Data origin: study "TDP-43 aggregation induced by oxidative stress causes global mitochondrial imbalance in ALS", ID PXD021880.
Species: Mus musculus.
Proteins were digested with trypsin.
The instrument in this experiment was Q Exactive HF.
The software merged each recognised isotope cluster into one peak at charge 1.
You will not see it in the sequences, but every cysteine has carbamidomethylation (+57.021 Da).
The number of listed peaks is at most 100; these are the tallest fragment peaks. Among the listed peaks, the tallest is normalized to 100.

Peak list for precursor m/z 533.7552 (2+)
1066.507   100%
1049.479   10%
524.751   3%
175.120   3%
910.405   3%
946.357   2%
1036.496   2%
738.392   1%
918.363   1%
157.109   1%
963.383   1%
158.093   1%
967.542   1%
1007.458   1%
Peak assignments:
| m/z | ion |
|---|---|
| 175.12 | y1+ +R |
| 910.41 | y9+ |
| 157.11 | y1-H2O+ |
| 158.09 | y1-NH3+ |
| 524.75 | p-H2O++ |
| 1066.51 | p+ |
Proposed peptide: RSGSGWSSSR [tentative]
Measured neutral mass: 1065.496 Da